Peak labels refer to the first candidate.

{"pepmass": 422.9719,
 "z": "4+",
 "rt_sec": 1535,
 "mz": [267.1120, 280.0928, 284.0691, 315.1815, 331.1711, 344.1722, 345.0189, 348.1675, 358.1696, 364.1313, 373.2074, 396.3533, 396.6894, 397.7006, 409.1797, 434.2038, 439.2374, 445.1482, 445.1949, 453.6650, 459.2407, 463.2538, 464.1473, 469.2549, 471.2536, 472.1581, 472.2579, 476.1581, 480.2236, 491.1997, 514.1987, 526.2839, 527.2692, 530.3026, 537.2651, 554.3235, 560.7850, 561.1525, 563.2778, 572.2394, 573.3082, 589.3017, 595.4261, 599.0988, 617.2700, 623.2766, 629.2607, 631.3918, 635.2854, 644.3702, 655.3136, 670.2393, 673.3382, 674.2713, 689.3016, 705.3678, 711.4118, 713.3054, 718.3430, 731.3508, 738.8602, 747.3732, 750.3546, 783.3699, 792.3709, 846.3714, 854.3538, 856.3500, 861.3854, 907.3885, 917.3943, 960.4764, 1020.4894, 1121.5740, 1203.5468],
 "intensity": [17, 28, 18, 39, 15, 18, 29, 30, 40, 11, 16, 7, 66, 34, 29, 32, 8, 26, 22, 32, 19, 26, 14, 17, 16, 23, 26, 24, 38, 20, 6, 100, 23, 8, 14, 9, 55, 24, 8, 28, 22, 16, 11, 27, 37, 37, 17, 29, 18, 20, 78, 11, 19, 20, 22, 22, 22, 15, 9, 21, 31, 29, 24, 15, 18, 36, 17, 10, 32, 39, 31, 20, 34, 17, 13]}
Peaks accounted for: 655.3136 [y5], 792.3709 [y6 +H], 396.6894 [y6++], 1020.4894 [y8 +ID], 738.8602 [y13++], 445.1949 [y7-H2O++]
Call: IVVGSNVIDHEHVDR
Confidence in the match: highly likely
Modifications: none | Precursor error: -3.4 ppm | Neutral mass: 1687.858 Da | Stretches of unproven order: I1-V2, V3-V7, I8-D9, E11-R15

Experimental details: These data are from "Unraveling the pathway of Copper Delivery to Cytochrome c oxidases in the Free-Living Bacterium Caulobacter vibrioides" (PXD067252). The origin of the sample is Caulobacter vibrioides NA1000. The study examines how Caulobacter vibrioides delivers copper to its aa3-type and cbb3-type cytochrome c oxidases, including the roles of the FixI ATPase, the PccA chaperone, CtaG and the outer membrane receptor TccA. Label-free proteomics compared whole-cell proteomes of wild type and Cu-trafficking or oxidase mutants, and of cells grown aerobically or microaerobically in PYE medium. Sample details: strain: NA1000; material: whole cells. The protein sample was treated with trypsin for digestion. MS instrument: timsTOF Pro.